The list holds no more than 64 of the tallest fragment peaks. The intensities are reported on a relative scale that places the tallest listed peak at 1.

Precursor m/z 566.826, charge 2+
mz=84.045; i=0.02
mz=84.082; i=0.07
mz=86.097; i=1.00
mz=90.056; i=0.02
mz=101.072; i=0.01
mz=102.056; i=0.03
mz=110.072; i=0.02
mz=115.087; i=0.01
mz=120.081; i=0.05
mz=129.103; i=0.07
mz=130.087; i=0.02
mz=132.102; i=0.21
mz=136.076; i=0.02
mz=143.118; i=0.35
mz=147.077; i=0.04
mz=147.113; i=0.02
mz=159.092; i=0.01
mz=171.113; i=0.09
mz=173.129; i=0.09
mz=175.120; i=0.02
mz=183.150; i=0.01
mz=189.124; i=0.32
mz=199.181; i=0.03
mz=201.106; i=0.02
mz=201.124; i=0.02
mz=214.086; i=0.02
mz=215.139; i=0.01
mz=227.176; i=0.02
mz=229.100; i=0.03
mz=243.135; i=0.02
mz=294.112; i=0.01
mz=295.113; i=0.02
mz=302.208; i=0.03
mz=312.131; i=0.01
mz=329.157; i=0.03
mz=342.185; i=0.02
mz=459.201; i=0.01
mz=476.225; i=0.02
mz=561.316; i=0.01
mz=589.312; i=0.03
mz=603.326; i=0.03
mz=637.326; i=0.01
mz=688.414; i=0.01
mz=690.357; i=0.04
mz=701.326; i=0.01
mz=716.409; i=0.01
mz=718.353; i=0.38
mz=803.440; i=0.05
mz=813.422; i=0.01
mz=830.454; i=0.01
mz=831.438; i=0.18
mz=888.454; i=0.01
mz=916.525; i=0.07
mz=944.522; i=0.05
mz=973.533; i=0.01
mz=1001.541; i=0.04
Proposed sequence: DGRFLEILGI (prob. 99%)
Formula: C52H85N13O15
Backbone bonds with an ion: 7 of 9
Protein's organism: Nitrospira moscoviensis
Neutral mass: 1131.637 Da
Peptide ends: one end was not made by the enzyme
Ion assignments:
132.102: y1
189.124: y2
302.208: y3
329.157: b3
476.225: b4
589.312: b5
718.353: b6
831.438: b7
944.522: b8
1001.541: b9
171.113: y2-H2O
312.131: b3-NH3
459.201: b4-NH3
701.326: b6-NH3
813.422: b7-H2O
561.316: a5
690.357: a6
803.440: a7
916.525: a8
199.181: int IL-CO
215.139: int LE-CO
227.176: int IL
243.135: int LE
84.045: imm E-H2O
86.097: imm L/I
102.056: imm E
120.081: imm F

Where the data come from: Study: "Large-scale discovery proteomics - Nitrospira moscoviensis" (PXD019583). The sample comes from Nitrospira moscoviensis. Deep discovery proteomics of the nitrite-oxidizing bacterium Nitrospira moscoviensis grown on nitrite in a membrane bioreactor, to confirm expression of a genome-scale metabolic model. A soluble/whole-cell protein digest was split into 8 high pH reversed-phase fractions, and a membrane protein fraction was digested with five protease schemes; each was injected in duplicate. Conditions of this sample: strain: M-1; genome: NZ_CP011801.1; material: cells; medium: NOB mineral salts medium with nitrite; setting: membrane bioreactor, steady state; extract: membrane protein fraction (DDM solubilised). Enzyme: trypsin. Instrument: Q Exactive.